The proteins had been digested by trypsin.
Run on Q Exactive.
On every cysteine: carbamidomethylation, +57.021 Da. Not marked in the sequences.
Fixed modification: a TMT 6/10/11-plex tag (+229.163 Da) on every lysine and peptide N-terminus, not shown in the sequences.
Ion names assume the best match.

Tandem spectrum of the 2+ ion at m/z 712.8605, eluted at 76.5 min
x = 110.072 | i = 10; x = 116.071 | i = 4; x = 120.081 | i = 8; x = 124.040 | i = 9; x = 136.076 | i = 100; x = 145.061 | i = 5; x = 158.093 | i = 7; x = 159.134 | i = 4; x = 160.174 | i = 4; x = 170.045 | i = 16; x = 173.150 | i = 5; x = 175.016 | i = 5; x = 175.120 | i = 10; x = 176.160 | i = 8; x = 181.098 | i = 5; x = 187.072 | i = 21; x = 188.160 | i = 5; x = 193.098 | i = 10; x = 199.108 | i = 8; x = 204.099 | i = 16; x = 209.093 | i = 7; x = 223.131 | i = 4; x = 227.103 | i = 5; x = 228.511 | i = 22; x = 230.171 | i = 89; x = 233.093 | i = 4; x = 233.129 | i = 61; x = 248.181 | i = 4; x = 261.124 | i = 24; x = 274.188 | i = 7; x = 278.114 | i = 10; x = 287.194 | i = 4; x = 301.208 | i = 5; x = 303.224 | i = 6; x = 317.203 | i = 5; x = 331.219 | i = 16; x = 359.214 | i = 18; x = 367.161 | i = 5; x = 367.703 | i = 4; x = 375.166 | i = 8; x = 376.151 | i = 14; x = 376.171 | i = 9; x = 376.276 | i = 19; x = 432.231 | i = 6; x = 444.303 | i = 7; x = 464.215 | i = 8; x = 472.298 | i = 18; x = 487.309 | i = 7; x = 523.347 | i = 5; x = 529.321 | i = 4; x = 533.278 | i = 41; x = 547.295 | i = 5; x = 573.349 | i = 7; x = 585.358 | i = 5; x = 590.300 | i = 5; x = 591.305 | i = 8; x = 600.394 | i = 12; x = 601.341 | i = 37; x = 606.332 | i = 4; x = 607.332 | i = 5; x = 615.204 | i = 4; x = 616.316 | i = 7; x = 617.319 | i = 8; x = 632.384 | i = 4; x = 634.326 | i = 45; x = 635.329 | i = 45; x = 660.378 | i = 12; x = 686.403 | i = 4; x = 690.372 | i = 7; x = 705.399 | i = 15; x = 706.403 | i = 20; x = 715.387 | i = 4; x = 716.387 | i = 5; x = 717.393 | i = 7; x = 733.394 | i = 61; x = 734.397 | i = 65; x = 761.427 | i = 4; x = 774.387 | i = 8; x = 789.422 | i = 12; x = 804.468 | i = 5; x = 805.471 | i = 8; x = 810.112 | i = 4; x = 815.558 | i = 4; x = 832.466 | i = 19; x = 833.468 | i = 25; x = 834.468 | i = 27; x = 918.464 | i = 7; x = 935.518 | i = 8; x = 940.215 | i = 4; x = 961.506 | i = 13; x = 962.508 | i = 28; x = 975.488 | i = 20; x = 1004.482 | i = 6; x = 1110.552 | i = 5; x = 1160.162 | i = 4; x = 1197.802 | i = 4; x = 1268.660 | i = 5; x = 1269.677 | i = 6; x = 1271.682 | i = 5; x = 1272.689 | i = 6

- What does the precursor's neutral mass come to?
  Result 1423.706 Da; calc: (m/z − 1.00728) × 2.

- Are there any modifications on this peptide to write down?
  The answer is no.

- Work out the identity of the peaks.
  204.099: y2 +NA; 367.161: y3 +Y; 464.215: y4 +P; 331.219: b1 +T; 533.278: b3 +SD; 634.326: b4 +T; 733.394: b5 +V; 832.466: b6 +V; 961.506: b7 +E; 187.072: y2-NH3; 616.316: b4-H2O; 715.387: b5-H2O; 303.224: a1; 606.332: a4; 705.399: a5; 804.468: a6; 375.166: internal-PYN; 136.076: Imm-Y; 230.171: intact tag

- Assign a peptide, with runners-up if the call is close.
  #1 TSDTVVEPYNA | almost certain

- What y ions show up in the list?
  y2, y3 and y4.

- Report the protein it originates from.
  Tubulin beta chain (TUB2, P02557), residues 175 to 185.

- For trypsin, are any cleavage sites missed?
  None.

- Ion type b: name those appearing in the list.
  b1, b3, b4, b5, b6 and b7.